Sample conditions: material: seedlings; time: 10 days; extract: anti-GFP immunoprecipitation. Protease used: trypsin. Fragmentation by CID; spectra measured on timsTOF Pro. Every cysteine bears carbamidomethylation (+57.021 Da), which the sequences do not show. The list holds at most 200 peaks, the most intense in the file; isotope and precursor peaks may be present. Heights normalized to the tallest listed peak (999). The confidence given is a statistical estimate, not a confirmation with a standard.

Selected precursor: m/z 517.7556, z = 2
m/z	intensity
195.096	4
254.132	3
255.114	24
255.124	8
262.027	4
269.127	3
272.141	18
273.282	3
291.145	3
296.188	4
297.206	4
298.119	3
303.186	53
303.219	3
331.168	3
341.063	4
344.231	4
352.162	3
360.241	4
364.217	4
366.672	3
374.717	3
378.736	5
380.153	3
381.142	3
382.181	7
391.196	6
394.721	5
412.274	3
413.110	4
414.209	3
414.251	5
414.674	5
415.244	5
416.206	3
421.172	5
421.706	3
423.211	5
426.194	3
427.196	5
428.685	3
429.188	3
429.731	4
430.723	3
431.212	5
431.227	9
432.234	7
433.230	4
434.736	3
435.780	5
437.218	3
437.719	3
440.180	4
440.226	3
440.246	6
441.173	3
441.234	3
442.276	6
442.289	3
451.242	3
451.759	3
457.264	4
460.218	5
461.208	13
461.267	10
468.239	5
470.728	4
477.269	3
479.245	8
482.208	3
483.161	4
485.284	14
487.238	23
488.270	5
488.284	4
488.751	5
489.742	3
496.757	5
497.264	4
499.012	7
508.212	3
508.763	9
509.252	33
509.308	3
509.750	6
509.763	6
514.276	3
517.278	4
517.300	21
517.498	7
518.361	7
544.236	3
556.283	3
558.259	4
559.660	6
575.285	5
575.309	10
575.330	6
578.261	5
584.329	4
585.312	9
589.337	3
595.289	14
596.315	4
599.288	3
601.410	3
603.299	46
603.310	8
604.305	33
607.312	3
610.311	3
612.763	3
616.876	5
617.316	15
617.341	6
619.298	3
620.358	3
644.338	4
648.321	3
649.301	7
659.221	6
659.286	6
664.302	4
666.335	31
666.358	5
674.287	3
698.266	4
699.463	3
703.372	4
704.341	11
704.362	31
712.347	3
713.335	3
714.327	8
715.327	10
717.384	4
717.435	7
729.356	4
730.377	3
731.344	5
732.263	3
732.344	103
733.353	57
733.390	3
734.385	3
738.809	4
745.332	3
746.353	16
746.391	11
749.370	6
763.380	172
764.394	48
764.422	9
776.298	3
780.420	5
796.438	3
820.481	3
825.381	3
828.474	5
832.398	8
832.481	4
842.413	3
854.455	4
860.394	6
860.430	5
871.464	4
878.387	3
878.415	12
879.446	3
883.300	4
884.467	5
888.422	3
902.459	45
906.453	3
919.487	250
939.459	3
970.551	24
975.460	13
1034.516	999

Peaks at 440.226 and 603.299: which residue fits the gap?
They sit 163.073 apart, and that matches tyrosine (Y) (residue mass 163.063).

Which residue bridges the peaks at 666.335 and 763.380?
The step is 97.045; proline (P) has residue mass 97.053 and matches it.

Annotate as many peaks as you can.
1034.516 = p, 919.487 = y7, 763.380 = y6, 732.344 = b6, 733.353 = b6 iso1, 303.186 = y2, 603.299 = b5, 902.459 = y7-NH3, 604.305 = b5 iso1, 509.252 = p-NH3++, 666.335 = y5, 255.114 = b2-NH3, 272.141 = b2, 746.353 = y6-NH3, 595.289 = y4, 461.208 = int(PAYE), 704.341 = a6, 715.327 = b6-NH3, 508.763 = p-H2O++, 714.327 = b6-H2O, 649.301 = y5-NH3, 860.394 = b7, 509.750 = p-NH3++ iso1, 578.261 = y4-NH3, 488.270 = int(RPAY), 423.211 = b4-NH3, 352.162 = b3-NH3, 451.242 = y7-H2O++, 366.672 = b6++, 414.209 = y3-H2O, 648.321 = y5-H2O, 254.132 = b2-H2O, 440.226 = b4, 421.706 = b7-H2O++

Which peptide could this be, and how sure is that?
DRPAYEQR (prob. 0.99)

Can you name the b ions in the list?
b2, b4, b5, b6 and b7.

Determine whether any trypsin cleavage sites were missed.
No.

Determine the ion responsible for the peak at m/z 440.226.
You are looking at b4 at m/z 440.226, which corresponds to the first 4 residues (DRPA), charge 1+.

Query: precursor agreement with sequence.
Computed m/z 517.7543, giving +2.5 ppm error.